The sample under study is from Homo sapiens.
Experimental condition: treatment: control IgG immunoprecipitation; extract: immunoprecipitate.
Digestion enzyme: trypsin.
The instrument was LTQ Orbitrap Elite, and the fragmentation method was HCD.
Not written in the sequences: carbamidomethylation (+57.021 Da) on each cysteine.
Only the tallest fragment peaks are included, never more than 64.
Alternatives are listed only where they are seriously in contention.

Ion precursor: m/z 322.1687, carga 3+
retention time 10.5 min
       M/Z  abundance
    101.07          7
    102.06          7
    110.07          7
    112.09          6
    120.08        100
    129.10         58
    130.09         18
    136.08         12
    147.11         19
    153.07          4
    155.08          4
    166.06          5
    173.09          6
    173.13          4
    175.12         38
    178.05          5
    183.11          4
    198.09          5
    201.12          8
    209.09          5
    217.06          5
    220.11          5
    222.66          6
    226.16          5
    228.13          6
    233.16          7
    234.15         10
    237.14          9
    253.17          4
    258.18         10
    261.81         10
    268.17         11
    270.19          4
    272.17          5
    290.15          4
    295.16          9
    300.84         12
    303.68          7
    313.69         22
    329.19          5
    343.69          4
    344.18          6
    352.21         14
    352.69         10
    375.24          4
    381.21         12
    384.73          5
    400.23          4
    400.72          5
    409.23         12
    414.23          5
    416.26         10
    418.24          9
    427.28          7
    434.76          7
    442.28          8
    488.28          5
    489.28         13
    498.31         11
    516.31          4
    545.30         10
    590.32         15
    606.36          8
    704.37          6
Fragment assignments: 147.11 is y1 +K | 234.15 is y2 +S | 381.21 is y3 +F | 606.36 is y5 +PK | 303.68 is y5++ | 352.21 is y6++ +P | 409.23 is y7++ +N | 129.10 is y1-H2O | 130.09 is y1-NH3 | 400.23 is y7-H2O++ | 400.72 is y7-NH3++ | 198.09 is b2-CH4SO | 300.84 is parent-CH4SO+++ | 120.08 is immonium F
Leading candidate: M[Oxidation]NPPKFSK
Confidence in the match: high, 99%
Alternative assignments: none in contention
Mods: oxidation on M1; Calculated mass: 963.4848 Da; Mass error: -0.5 ppm; Cleavages seen: 6 of 7; Measured neutral mass: 963.484 Da; Stretches of unproven order: P4-K5